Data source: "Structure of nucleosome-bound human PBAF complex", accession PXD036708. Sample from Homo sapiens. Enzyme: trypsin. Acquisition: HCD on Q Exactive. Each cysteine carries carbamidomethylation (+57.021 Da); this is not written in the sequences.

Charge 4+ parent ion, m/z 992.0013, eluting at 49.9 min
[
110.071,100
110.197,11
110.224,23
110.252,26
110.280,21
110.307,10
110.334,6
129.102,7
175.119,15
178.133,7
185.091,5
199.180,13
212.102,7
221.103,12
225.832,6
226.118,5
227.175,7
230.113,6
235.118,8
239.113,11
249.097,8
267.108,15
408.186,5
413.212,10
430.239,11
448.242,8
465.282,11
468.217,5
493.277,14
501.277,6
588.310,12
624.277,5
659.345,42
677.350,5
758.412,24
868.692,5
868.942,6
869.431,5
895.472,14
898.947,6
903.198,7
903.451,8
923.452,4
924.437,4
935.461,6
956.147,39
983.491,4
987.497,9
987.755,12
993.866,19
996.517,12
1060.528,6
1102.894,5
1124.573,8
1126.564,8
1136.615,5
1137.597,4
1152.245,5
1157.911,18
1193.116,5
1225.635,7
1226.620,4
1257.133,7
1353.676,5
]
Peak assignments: 175.119 (y1) | 430.239 (y4) | 501.277 (y5) | 588.310 (y6) | 659.345 (y7) | 758.412 (y8) | 895.472 (y9) | 448.242 (y9 2+) | 996.517 (y10) | 1124.573 (y11) | 1225.635 (y12) | 1353.676 (y13) | 1157.911 (y32 3+) | 227.175 (b2) | 493.277 (b4) | 677.350 (b6) | 923.452 (b16 2+) | 413.212 (y4-NH3) | 903.451 (y17-NH3 2+) | 199.180 (a2) | 465.282 (a4) | 987.497 (prec-NH3 4+) | 185.091 (internal PS) | 212.102 (internal QT-H2O) | 221.103 (internal TH-H2O) | 226.118 (internal PQ) | 230.113 (internal QT) | 235.118 (internal HP) | 239.113 (internal TH) | 249.097 (internal EH-H2O) | 267.108 (internal EH) | 468.217 (internal TQTH) | 110.071 (immonium H) | 987.755 (prec-NH3 4+ iso1)
Hits:
- LIEHPSSSHQMLSEIRPQAIEQVQTQTHVASAPASR isolated at M+1 | doubtful
- LIEHPSSSHQMLSEIRPQ(deam)AIEQVQTQTHVASAPASR | doubtful
- LIEHPSSSHQMLSEIRPQAIEQ(deam)VQTQTHVASAPASR | doubtful
- LIEHPSSSHQ(deam)MLSEIRPQAIEQVQTQTHVASAPASR | doubtful
Source protein: AT-rich interactive domain-containing protein 2 (ARID2, Q68CP9)
Protein positions: 467-502